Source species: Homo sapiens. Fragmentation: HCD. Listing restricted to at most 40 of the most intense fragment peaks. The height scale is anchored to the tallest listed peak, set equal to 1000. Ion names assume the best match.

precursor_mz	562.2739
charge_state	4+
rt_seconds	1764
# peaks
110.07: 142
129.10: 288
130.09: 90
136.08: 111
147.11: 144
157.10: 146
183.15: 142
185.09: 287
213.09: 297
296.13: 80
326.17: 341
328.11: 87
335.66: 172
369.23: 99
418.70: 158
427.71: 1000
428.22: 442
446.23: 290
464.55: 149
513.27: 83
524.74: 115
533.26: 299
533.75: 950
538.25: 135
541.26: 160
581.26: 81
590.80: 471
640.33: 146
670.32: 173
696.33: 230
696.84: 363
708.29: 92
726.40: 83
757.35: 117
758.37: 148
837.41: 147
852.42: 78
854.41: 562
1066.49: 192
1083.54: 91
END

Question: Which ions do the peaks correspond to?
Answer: 427.71: y8^2+, 533.75: y10^2+, 854.41: y8, 590.80: b11^2+, 428.22: b8^2+, 696.84: b13^2+, 326.17: int PLD, 533.26: y5, 213.09: int DP, 446.23: y4, 129.10: y1-18, 185.09: b2, 696.33: y13^2+, 1066.49: y10, 670.32: y6, 335.66: y6^2+, 541.26: b5, 418.70: y8-18^2+, 464.55: y13^3+, 837.41: b8-18, 157.10: a2, 147.11: y1, 110.07: immonium H, 538.25: int PLDPD, 757.35: y7, 524.74: y10-18^2+, 130.09: y1-17, 328.11: int DPD, 513.27: a5, 581.26: b6-17, 296.13: b3-18

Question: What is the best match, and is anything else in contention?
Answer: PSENLGKEPLDPDPSHSPSDK - 0.99